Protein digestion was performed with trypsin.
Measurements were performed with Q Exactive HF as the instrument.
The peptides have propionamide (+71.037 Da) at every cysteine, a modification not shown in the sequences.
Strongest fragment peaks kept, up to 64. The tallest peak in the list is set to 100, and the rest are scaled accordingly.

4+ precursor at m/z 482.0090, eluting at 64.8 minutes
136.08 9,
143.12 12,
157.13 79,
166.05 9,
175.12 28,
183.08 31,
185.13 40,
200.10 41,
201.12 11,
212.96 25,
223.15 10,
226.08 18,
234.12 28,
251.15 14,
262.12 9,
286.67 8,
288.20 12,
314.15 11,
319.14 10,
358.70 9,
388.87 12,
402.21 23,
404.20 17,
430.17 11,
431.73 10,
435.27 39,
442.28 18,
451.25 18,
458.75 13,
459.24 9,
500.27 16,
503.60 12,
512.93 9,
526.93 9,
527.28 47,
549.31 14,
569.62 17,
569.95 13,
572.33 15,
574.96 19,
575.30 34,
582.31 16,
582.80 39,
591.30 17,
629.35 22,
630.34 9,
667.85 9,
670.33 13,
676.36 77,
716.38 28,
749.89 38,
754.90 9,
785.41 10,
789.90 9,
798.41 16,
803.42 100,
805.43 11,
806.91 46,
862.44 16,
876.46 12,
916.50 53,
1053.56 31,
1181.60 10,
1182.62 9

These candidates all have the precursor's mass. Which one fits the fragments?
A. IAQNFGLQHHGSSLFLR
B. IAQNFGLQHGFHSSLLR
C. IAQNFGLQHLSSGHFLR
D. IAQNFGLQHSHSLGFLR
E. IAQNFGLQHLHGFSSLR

C
For the b and y ions, the match counts are 15 for A, 14 for B, 22 for C, 15 for D and 17 for E.

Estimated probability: 0.99
What each peak is:
157.13,a_2
175.12,y_1
185.13,b_2
200.10,internal AQ
201.12,internal LS
223.15,internal HL-CO
234.12,internal NF-CO
251.15,internal HL
262.12,internal NF
286.67,y_4 2+
288.20,y_2
314.15,internal AQN
319.14,internal NFG
358.70,y_6 2+
402.21,y_7 2+
435.27,y_3
451.25,y_12 3+
458.75,y_8 2+
500.27,y_13 3+
527.28,y_9 2+
572.33,y_4
582.31,y_10-H2O 2+
582.80,y_10-NH3 2+
591.30,y_10 2+
629.35,y_5
667.85,y_12-NH3 2+
676.36,y_12 2+
716.38,y_6
749.89,y_13 2+
785.41,y_7-H2O
798.41,y_14-NH3 2+
803.42,y_7
806.91,y_14 2+
862.44,y_15-NH3 2+
916.50,y_8
1053.56,y_9
1181.60,y_10